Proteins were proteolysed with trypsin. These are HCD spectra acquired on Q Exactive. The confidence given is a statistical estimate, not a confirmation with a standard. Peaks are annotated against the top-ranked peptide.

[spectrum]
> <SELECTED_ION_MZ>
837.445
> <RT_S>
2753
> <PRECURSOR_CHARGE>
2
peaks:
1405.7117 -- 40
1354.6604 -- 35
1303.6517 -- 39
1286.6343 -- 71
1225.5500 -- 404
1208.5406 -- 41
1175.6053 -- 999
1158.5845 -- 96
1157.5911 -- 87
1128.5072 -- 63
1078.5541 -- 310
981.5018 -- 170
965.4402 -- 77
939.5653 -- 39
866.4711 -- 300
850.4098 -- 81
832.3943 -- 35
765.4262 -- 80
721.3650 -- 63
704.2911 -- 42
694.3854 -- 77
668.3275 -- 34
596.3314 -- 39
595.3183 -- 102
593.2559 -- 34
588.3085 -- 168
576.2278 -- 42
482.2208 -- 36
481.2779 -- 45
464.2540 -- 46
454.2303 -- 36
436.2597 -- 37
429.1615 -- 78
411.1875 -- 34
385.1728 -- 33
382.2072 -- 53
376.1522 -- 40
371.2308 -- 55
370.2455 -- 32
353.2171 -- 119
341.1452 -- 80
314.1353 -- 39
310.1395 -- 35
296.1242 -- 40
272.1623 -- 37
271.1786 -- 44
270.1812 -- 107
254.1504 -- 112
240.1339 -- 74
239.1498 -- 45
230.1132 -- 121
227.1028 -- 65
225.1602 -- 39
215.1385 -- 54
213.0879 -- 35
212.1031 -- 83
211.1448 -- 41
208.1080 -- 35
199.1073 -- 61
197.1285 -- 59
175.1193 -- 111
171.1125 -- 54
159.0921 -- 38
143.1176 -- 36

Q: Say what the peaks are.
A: 143.12 int GL-CO | 171.11 int GL | 175.12 y1 | 197.13 int LT-H2O | 212.10 int TQ-H2O | 213.09 int PD | 215.14 int LT | 230.11 int TQ | 254.15 int GLT-H2O | 270.18 b3 | 272.16 int GLT | 296.12 int PDT-H2O | 310.14 int PPD | 314.14 int PDT | 353.22 b4-H2O | 371.23 b4 | 385.17 int PDTA | 411.19 int PPDT | 481.28 b5-H2O | 482.22 int PPDTA | 588.31 y11++ | 595.32 y5 | 596.33 b6 | 694.39 y6 | 765.43 y7 | 866.47 y8 | 981.50 y9 | 1078.55 y10 | 1157.59 y11-H2O | 1158.58 y11-NH3 | 1175.61 y11 | 1286.63 y12-NH3 | 1303.65 y12

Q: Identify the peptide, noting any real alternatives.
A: VGLTQPPDTAVSYVAR - very strong, 99%

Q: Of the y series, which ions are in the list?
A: y1, y5, y6, y7, y8, y9, y10, y11 and y12.

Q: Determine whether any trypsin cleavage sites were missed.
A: No.